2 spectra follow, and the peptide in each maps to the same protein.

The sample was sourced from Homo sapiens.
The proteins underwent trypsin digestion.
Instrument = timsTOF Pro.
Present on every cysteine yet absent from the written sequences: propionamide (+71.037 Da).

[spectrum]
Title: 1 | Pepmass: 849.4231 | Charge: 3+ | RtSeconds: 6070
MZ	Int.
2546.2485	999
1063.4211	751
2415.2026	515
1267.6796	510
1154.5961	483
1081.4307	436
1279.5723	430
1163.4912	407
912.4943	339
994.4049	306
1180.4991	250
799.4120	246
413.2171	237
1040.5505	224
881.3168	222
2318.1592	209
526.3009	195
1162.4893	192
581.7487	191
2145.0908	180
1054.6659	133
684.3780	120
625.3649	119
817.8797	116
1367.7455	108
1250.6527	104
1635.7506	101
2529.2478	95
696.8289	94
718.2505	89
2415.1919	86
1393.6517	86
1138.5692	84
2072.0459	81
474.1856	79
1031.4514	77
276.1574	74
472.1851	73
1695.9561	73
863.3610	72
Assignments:
276.1574  y2
413.2171  y3
526.3009  y4
625.3649  y5
799.4120  y6
912.4943  y7
1040.5505  y8
1154.5961  y9
1267.6796  y10
2318.1592  y19
2415.2026  y20
474.1856  b4
718.2505  b6
881.3168  b7
994.4049  b8
1081.4307  b9
1180.4991  b10
1279.5723  b11
1250.6527  y10-NH3
1063.4211  b9-H2O
1162.4893  b10-H2O
2546.2485  parent
472.1851  int(PCAE)
ID: MPCAEDYLSVVLNQLCVLHEK
Probability: 0.99

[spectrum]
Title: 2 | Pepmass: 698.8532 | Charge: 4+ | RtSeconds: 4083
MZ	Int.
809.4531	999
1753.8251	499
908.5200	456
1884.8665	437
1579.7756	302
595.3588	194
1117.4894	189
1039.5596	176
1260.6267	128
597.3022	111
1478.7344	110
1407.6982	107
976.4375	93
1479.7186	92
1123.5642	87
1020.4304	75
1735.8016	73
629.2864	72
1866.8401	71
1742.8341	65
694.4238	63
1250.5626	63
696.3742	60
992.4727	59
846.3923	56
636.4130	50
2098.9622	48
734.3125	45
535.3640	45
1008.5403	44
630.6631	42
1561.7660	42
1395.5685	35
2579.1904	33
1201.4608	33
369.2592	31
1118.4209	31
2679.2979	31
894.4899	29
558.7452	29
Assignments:
535.3640  y4
636.4130  y5
894.4899  y7
1008.5403  y8
1123.5642  y9
1260.6267  y10
1407.6982  y11
1478.7344  y12
1579.7756  y13
1753.8251  y14
1884.8665  y15
992.4727  y16++
2098.9622  y17
2679.2979  y22
369.2592  b3
595.3588  b5
694.4238  b6
809.4531  b7
908.5200  b8
1039.5596  b9
1561.7660  y13-H2O
1735.8016  y14-H2O
1866.8401  y15-H2O
ID: LVRPEVDVMCTAFHDNEETFLKK
Probability: 0.99

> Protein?
Albumin (ALB, P02768).

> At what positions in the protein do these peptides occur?
LVRPEVDVMCTAFHDNEETFLKK (139-161), MPCAEDYLSVVLNQLCVLHEK (470-490).

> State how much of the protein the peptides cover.
7% of the sequence (44 out of 609 residues).